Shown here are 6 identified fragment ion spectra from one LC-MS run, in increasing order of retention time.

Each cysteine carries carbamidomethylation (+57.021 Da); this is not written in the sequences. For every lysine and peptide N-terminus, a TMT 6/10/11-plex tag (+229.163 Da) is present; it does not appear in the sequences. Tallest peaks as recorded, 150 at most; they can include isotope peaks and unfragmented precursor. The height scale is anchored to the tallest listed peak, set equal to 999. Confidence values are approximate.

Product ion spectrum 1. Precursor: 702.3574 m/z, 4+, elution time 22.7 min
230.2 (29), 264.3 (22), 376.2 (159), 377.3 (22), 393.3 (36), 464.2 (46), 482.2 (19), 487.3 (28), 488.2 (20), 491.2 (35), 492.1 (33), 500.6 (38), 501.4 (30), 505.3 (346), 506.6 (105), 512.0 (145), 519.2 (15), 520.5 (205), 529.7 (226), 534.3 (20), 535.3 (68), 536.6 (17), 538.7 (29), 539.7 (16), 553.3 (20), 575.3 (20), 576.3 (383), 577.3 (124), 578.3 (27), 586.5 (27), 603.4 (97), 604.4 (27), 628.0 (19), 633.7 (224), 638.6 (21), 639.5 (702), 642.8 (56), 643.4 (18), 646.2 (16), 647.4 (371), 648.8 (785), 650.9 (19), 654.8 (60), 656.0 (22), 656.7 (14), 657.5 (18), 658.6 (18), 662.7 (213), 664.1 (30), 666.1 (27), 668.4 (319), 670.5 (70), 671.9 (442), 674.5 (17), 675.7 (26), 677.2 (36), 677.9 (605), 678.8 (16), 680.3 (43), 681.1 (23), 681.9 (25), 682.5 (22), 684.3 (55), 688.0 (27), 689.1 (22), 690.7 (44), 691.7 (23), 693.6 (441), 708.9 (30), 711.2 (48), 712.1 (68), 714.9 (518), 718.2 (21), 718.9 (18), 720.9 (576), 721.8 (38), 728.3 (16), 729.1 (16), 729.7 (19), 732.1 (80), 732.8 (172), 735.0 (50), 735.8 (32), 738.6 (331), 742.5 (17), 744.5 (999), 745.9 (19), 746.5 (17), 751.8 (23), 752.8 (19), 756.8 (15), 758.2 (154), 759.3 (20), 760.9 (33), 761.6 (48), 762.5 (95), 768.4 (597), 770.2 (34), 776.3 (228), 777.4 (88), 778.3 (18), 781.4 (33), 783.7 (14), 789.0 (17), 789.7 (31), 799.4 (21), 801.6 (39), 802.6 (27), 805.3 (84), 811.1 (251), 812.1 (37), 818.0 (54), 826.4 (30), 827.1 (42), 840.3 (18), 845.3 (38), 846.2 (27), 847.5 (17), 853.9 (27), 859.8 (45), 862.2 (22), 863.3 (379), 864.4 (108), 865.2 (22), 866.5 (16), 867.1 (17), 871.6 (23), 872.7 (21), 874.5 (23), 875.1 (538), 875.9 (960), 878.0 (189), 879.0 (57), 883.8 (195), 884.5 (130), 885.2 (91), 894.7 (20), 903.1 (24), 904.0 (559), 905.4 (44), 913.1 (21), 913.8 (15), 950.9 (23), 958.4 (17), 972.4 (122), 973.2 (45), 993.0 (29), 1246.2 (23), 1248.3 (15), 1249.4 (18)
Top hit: YAAPSKEEEGGGDGHSEAAEK
Probability correct: 99%
PTMs: only the fixed ones | Species: Homo sapiens | Measured neutral mass: 2805.400 Da | Order taken from the database: P4-E7, G10-D13
Peak labels:
y1+ 376.2
y1+ isotope 377.3
b1+ 393.3
b2+ 464.2
y2-H2O+ 487.3
y2+ 505.3
b3+ 535.3
y3+ 576.3
y3+ isotope 577.3
b7++ 603.4
y4+ 647.4
b15+++ 648.8
b8++ 668.4
b16+++ 677.9
b17+++ 720.9
b9++ 732.8
b18+++ 744.5
y18+++ 758.2
b19+++ 768.4
y5+ 776.3
y5+ isotope 777.4
b20+++ 811.1
y6+ 863.3
y6+ isotope 864.4
b13++ 875.9
b14++ 904.0
b15++ 972.4

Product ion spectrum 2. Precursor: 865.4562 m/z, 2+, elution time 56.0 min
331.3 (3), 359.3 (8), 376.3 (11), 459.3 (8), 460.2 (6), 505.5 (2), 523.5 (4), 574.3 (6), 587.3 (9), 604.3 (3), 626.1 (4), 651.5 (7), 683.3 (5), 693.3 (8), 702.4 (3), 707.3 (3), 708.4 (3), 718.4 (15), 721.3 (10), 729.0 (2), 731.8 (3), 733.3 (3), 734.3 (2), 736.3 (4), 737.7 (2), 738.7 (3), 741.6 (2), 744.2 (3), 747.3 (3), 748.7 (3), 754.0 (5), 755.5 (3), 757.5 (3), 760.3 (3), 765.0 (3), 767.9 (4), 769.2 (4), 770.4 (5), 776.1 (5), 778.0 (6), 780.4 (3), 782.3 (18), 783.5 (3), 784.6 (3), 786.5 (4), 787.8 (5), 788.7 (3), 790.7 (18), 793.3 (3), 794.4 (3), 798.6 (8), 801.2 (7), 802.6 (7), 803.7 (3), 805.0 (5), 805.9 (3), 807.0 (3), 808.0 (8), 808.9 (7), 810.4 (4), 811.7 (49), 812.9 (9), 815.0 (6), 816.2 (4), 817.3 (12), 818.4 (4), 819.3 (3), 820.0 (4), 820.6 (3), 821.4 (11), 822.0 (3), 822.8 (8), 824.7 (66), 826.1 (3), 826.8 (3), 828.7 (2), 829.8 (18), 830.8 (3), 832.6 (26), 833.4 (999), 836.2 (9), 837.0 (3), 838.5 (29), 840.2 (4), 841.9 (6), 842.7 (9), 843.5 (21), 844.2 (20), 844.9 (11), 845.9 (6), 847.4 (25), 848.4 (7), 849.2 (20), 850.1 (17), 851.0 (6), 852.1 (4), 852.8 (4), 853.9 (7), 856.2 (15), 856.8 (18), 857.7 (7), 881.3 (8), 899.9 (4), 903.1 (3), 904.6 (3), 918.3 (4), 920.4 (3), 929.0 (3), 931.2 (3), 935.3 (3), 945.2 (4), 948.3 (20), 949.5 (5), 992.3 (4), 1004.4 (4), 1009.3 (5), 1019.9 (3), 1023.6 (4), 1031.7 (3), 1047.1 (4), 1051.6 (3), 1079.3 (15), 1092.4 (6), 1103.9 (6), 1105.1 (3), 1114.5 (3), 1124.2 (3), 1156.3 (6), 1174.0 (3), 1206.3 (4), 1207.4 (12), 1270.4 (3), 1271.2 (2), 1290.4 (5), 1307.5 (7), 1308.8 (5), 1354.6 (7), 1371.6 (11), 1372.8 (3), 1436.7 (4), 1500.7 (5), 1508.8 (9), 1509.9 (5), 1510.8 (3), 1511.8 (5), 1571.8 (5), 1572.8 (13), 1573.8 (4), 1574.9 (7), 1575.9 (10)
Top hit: ETNFQVMQM[Oxidation]K
Probability correct: 85%
PTMs: oxidation on M9 | Species: Homo sapiens | Measured neutral mass: 1728.898 Da | Order taken from the database: E1-V6, M7-K10
Peak labels:
b6+ 948.3

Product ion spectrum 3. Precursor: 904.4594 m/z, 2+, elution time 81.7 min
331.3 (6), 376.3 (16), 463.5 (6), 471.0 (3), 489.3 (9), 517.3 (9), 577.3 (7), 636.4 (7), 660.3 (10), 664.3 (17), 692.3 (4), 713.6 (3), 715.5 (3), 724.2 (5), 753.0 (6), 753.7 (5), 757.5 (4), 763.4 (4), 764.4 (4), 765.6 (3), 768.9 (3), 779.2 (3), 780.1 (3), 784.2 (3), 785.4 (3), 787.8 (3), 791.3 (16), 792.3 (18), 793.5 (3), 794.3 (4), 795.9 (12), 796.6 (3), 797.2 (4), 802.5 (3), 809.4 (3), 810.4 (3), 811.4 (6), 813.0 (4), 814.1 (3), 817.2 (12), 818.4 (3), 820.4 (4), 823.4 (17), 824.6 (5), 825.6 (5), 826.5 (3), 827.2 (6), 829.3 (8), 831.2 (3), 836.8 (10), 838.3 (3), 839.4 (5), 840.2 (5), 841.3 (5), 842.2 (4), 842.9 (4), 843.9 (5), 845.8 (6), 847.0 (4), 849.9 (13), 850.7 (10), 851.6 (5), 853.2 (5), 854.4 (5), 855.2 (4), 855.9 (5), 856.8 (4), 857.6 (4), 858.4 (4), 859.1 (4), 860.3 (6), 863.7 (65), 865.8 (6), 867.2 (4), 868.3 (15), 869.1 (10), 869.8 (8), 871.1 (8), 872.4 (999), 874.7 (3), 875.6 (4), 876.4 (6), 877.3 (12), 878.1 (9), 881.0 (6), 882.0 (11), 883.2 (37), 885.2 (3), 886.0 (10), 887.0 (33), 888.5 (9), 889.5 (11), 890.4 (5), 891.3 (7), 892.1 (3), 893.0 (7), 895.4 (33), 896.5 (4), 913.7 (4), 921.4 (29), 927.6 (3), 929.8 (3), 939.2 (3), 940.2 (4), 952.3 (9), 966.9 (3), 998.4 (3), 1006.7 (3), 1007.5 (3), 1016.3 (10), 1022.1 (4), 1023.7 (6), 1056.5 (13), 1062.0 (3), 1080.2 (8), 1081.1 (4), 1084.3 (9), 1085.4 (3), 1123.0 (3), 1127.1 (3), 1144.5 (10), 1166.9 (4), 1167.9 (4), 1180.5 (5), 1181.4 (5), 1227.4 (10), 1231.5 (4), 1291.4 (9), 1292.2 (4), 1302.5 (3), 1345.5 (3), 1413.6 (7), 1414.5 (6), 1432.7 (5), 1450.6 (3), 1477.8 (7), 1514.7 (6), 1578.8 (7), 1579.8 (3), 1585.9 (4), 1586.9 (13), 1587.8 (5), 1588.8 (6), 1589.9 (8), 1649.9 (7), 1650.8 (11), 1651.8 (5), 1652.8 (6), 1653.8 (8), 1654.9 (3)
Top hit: TWFQEYM[Oxidation]NSK
Probability correct: 90%
PTMs: oxidation on M7 | Species: Homo sapiens | Measured neutral mass: 1806.904 Da | Order taken from the database: T1-E5, Y6-K10
Peak labels:
p-H2O++ 895.4
b5+ 921.4

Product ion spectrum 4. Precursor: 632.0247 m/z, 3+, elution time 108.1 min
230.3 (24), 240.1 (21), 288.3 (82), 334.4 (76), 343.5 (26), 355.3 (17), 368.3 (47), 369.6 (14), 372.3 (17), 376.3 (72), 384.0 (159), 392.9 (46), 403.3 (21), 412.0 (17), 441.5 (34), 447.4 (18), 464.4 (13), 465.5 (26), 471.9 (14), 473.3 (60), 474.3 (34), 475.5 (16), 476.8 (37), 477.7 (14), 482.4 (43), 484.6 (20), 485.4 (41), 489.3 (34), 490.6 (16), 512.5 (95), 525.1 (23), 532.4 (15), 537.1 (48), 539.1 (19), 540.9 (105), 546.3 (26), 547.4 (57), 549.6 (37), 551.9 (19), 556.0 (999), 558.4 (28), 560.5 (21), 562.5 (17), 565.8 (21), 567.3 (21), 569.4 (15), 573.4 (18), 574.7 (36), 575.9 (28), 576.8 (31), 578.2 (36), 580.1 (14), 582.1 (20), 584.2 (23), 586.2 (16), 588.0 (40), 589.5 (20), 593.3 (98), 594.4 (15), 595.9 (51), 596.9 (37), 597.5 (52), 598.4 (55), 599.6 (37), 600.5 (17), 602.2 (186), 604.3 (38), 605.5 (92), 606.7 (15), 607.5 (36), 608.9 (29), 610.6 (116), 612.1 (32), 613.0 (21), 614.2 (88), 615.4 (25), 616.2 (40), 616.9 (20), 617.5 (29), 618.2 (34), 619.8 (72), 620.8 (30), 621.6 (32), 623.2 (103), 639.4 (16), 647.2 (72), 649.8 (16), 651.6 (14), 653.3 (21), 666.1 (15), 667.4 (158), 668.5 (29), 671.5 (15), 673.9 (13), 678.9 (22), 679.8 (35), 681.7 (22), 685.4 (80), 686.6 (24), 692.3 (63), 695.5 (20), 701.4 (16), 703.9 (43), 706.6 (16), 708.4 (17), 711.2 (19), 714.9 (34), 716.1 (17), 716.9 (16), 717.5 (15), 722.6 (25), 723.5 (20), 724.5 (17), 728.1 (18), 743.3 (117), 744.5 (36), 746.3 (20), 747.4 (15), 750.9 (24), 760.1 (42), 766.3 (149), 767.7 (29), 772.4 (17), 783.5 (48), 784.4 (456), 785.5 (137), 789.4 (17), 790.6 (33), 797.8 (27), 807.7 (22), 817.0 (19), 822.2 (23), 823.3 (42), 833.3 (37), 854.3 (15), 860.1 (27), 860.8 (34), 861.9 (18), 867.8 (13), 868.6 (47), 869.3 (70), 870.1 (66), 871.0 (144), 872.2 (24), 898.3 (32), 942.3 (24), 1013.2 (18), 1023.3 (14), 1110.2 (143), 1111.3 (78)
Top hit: AAILSVPAAQNPEDLR
Probability correct: 99%
PTMs: only the fixed ones | Species: Homo sapiens | Measured neutral mass: 1893.052 Da | Order taken from the database: A1-L4, P7-A9, N11-D14, L15-R16
Peak labels:
y2+ 288.3
b9++ 512.5
y10++ 556.0
b4+ 598.4
y11++ 605.5
b5-H2O+ 667.4
b5-H2O+ isotope 668.5
b5+ 685.4
y6+ 743.3
b6-H2O+ 766.3
b6+ 784.4
b6+ isotope 785.5
y7+ 871.0
y7+ isotope 872.2
y10+ 1110.2
y10+ isotope 1111.3

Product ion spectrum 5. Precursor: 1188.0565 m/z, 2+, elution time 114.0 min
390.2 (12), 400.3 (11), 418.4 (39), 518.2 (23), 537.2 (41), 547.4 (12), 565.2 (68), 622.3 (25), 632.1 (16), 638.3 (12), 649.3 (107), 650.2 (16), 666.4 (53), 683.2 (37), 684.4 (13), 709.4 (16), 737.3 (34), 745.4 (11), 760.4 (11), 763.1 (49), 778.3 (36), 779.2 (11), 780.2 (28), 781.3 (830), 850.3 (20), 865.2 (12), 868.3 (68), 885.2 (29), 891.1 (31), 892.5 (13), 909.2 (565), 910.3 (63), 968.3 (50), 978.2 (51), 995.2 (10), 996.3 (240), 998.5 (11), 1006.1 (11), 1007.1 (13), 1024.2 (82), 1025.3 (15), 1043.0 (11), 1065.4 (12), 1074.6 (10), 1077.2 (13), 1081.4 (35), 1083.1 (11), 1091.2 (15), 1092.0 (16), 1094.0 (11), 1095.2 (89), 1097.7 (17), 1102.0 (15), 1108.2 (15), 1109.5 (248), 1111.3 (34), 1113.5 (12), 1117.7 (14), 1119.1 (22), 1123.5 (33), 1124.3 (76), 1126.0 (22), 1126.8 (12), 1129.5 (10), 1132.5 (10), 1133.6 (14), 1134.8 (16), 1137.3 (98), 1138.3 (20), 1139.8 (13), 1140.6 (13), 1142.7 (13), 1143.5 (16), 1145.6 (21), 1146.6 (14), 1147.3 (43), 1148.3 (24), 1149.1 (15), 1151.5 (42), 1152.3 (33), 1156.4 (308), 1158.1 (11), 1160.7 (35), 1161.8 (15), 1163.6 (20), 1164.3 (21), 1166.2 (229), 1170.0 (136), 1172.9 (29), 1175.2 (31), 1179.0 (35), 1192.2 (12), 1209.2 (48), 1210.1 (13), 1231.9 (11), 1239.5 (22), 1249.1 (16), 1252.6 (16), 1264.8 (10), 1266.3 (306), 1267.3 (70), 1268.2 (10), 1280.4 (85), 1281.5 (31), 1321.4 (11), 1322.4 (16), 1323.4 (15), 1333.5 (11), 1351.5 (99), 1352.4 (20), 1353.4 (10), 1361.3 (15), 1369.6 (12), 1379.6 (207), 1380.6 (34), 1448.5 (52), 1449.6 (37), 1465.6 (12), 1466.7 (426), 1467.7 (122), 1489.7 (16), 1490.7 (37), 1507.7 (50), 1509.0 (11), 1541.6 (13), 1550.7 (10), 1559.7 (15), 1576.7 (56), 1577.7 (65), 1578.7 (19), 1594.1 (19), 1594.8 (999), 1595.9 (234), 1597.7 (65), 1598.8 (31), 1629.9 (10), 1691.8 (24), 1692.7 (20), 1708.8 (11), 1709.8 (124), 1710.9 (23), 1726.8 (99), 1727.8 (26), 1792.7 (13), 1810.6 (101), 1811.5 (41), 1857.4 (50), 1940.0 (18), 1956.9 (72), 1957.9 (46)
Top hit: STFTDSQLGNADMEMTLER
Probability correct: 99%
PTMs: only the fixed ones | Species: Homo sapiens | Measured neutral mass: 2374.098 Da | Order taken from the database: S1-F3, T16-R19
Peak labels:
y4+ 518.2
a3+ 537.2
b3+ 565.2
y5+ 649.3
y5+ isotope 650.2
b4+ 666.4
b5-H2O+ 763.1
y6+ 778.3
y6+ isotope 779.2
b5+ 781.3
b6+ 868.3
y7+ 909.2
y7+ isotope 910.3
a7+ 968.3
b7+ 996.3
y8+ 1024.2
y8+ isotope 1025.3
a8+ 1081.4
y9+ 1095.2
b8+ 1109.5
b9+ 1166.2
p-H2O++ 1179.0
y11+ 1266.3
y11+ isotope 1267.3
b10+ 1280.4
b10+ isotope 1281.5
b11+ 1351.5
b11+ isotope 1352.4
y12+ 1379.6
y12+ isotope 1380.6
b12-H2O+ 1448.5
b12+ 1466.7
b12+ isotope 1467.7
y13-NH3+ 1490.7
y13+ 1507.7
y14-H2O+ 1576.7
y14-NH3+ 1577.7
y14-NH3+ isotope 1578.7
y14+ 1594.8
y14+ isotope 1595.9
b13+ 1597.7
b13+ isotope 1598.8
y15+ 1709.8
y15+ isotope 1710.9
b14+ 1726.8
b14+ isotope 1727.8
y16+ 1810.6
y16+ isotope 1811.5

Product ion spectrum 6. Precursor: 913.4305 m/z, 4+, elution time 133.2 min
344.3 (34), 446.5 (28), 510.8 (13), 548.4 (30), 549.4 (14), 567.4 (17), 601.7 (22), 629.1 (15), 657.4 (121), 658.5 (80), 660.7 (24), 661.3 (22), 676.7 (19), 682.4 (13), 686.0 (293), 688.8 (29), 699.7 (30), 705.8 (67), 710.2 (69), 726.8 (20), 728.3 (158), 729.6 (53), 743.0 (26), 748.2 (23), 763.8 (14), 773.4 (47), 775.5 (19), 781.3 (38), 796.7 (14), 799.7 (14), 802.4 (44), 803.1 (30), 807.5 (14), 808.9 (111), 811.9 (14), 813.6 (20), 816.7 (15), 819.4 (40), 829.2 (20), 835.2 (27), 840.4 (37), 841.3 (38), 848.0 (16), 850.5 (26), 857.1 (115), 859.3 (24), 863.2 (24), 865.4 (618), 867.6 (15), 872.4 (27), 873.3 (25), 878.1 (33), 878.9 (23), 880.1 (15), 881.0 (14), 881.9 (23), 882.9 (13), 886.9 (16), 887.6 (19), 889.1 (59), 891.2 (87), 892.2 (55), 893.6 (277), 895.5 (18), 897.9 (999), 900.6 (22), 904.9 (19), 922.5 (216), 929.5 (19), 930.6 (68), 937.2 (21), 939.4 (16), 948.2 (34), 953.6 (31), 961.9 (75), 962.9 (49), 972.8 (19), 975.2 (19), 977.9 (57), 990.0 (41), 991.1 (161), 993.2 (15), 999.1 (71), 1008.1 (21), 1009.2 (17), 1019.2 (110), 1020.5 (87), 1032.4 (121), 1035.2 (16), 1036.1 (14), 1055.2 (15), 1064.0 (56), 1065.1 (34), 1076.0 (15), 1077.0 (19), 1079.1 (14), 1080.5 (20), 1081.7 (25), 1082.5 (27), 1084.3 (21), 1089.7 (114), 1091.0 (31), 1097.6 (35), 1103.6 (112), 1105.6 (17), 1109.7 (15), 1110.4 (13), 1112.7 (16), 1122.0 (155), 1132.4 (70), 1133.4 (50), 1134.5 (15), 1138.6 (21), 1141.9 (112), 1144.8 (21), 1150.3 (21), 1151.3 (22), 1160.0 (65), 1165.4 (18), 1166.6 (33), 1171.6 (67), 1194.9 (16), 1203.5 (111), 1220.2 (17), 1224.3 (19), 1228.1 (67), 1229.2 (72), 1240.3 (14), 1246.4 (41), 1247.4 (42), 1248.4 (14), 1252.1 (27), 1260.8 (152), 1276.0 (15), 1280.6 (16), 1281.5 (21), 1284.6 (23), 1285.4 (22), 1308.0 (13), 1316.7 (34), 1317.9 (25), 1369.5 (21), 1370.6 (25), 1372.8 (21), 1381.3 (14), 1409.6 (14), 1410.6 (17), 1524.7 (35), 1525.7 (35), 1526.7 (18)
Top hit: NPTDAYQLNYDM[Oxidation]HNPFDICAASYRPIYR
Probability correct: 99%
PTMs: oxidation on M12 | Species: Homo sapiens | Measured neutral mass: 3649.693 Da | Order taken from the database: N1-D4, Y10-D11, M12-N14, P15-D17, I18-R28
Peak labels:
b4+ 657.4
b5+ 728.3
b6+ 891.2
b6+ isotope 892.2
b14++ 961.9
b7+ 1019.2
y17++ 1064.0
b8+ 1132.4
b8+ isotope 1133.4
b17++ 1141.9
y19++ 1203.5
b9+ 1246.4
y11+ 1369.5

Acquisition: Origin (species): Homo sapiens. Conditions of this sample: run type: fraction series; material: hiPSC-derived pancreatic endocrine cells and adult pancreatic islets (mixed in TMT pool); extract: basic pH reversed-phase peptide fraction. The protease used was trypsin. Measured on Orbitrap Fusion (CID). The fragment scans are low resolution (about ±0.5 m/z).